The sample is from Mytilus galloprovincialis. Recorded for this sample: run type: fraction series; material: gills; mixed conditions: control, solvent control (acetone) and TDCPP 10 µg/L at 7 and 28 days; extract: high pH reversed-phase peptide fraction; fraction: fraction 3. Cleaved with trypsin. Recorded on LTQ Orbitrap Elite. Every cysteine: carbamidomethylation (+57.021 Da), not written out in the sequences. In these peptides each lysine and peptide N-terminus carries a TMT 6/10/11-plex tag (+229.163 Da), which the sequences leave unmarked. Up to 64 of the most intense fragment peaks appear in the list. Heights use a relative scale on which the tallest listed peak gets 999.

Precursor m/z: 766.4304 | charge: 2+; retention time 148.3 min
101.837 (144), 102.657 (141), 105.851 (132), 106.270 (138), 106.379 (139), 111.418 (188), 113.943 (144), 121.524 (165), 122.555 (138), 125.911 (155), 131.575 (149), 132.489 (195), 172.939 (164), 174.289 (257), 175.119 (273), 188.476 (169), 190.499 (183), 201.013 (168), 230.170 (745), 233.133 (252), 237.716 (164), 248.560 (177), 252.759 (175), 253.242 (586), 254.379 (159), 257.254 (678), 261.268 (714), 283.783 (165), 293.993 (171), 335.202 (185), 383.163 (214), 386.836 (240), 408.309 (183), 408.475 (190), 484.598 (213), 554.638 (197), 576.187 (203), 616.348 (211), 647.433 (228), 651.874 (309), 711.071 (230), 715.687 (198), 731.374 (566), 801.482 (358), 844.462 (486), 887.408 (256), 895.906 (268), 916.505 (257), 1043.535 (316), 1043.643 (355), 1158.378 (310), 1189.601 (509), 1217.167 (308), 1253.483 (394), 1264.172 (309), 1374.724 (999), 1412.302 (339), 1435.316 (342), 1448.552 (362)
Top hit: LTGDDLVSVVER (highly likely, 90%)
PTMs: only the fixed ones
Monoisotopic mass: 1530.8456 Da
Mass error: +0.4 ppm
Intensity explained: 21%
Backbone bonds with an ion: 5 of 11
Protein match: Cytoplasmic dynein 2 heavy chain 1 (MGAL_10B034164, A0A8B6GUP3)
Marked peaks: y1 at 175.119; cleaved tag at 230.170; b4 at 616.348; b5 at 731.374; y7 at 801.482; b6 at 844.462; y8 at 916.505; y11 at 1189.601